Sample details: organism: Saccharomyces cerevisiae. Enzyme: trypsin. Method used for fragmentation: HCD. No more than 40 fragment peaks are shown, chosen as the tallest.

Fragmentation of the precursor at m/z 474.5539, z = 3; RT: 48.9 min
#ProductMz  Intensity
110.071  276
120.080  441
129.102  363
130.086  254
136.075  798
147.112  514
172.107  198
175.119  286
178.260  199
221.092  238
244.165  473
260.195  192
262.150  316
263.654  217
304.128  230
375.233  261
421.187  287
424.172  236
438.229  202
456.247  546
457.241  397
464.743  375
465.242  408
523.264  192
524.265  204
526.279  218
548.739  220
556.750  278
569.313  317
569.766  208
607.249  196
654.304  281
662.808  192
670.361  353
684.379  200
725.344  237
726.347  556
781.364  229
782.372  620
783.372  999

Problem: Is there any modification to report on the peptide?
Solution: No.

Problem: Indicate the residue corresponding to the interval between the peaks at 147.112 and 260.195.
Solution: Here the gap is 113.083, a match for leucine or isoleucine (L/I) with its residue mass of 113.084.

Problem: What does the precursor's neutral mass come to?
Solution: Using (m/z − 1.00728) × 3, the mass is 1420.640 Da.

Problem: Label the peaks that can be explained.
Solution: imm(H) 110.071 | y1-H2O 129.102 | y1-NH3 130.086 | y1 147.112 | y2 260.195 | y4 2+ 263.654 | b6 2+ 304.128 | b4 421.187 | y10 2+ 569.766 | b6 607.249 | y12 2+ 662.808 | y6 684.379

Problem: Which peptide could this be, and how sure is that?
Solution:
  PDAHADMGTHEIK [99%]

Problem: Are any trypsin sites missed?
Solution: No missed cleavages.

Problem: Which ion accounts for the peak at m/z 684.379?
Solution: Peak at m/z 684.379, assigned y6: the last 6 residues (GTHEIK), charge 1+.

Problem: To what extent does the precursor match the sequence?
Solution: Computed m/z 474.5541, giving -0.5 ppm error.